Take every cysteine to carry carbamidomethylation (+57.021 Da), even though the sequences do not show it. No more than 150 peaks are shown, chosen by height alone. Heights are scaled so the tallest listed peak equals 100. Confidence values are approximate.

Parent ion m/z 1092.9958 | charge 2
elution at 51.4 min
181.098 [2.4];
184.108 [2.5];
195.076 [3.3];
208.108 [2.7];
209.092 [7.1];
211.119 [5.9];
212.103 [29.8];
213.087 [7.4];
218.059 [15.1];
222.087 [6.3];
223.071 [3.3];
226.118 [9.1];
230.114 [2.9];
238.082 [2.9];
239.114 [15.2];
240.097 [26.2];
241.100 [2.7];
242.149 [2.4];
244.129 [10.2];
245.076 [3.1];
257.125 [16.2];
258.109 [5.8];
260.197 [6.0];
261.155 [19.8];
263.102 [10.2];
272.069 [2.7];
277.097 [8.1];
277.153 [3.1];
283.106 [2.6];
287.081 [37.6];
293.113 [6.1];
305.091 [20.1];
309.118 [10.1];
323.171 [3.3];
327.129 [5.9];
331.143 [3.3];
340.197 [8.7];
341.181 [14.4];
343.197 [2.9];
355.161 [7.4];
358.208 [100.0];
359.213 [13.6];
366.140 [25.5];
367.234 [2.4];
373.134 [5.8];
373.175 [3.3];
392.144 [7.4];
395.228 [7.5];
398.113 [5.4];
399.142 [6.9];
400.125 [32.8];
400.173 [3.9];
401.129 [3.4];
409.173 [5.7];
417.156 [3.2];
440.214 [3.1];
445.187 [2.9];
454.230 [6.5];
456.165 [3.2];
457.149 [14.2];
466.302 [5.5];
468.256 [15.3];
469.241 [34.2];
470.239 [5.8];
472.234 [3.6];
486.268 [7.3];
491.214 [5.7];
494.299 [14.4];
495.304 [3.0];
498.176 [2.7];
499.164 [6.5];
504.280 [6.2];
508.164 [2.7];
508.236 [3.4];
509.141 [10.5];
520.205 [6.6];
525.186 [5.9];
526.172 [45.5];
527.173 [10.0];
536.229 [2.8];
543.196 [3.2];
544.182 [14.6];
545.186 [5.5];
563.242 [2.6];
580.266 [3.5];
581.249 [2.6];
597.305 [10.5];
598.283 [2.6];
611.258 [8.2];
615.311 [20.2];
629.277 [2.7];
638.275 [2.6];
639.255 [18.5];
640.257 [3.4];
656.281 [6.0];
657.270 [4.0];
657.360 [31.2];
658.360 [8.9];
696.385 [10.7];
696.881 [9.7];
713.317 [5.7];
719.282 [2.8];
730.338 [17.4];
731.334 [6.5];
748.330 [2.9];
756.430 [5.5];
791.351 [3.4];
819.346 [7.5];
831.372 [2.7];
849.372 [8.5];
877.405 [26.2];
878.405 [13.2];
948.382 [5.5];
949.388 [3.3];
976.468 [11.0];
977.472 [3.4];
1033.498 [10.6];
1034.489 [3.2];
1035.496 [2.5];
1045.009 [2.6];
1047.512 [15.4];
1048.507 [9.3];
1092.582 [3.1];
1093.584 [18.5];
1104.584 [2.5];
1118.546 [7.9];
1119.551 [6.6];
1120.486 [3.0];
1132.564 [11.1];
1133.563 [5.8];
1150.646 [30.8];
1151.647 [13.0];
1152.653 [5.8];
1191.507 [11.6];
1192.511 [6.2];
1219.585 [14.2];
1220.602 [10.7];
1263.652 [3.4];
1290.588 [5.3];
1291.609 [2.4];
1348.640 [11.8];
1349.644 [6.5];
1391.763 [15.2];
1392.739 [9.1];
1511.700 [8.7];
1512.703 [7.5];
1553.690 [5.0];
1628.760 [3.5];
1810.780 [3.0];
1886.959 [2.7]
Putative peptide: QQCGSLYETAAVFDEQPNK (near certain)
Modified residues: only the fixed ones; Chemical formula: C93H141N25O34S; Calculated monoisotopic mass: 2183.9793 Da; Mass error: -1.1 ppm; Backbone bonds with an ion: 14 of 18; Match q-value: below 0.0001; Source protein: CCR4-NOT transcription complex subunit 11 (LMXM_23_0020, E9AW01); Residues: 146-164; Protein's organism: Leishmania mexicana
What each peak is:
- internal PN-28, 184.108
- internal PN, 212.103
- internal CG, 218.059
- internal QP, 226.118
- internal EQ-28, 230.114
- b2-18, 239.114
- b2-17, 240.097
- b2-17 isotope, 241.100
- internal AAV, 242.149
- y2-17, 244.129
- internal DE, 245.076
- b2, 257.125
- internal EQ, 258.109
- y2, 261.155
- internal FD, 263.102
- internal LY, 277.153
- internal CGS-18, 287.081
- internal YE, 293.113
- internal CGS, 305.091
- y3-18, 340.197
- y3-17, 341.181
- internal TAAV, 343.197
- internal EQP, 355.161
- y3, 358.208
- y3 isotope, 359.213
- internal DEQ, 373.134
- internal ETAA, 373.175
- internal FDE, 392.144
- b3-18, 399.142
- b3-17, 400.125
- b3-17 isotope, 401.129
- b3, 417.156
- b4-18, 456.165
- b4-17, 457.149
- y4-18, 468.256
- y4-17, 469.241
- y4, 486.268
- internal VFDE, 491.214
- internal FDEQ, 520.205
- b5-18, 543.196
- b5-17, 544.182
- b5-17 isotope, 545.186
- y5-18, 597.305
- y5-17, 598.283
- y5, 615.311
- b6-18, 656.281
- b6-17, 657.270
- y6-17, 713.317
- y6, 730.338
- y6 isotope, 731.334
- b7-18, 819.346
- y7, 877.405
- y7 isotope, 878.405
- b8-18, 948.382
- b8-18 isotope, 949.388
- y8, 976.468
- y8 isotope, 977.472
- y9, 1047.512
- y9 isotope, 1048.507
- y10, 1118.546
- y10 isotope, 1119.551
- b11-18, 1191.507
- b11-18 isotope, 1192.511
- y11, 1219.585
- b12-18, 1290.588
- y12, 1348.640
- y12 isotope, 1349.644
- y13, 1511.700
- y13 isotope, 1512.703

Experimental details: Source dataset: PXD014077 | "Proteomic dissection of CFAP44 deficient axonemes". Organism: Leishmania mexicana MHOM/GT/2001/U1103. Sample conditions: strain: MHOM/GT/2001/U1103 Cas9 T7; material: flagellar skeletons (axonemes) of promastigotes; genotype: parental (Cas9 T7); extract: detergent- and salt-insoluble flagellar skeleton fraction. The protein sample was treated with trypsin for digestion. MS/MS on Q Exactive, fragmentation by HCD.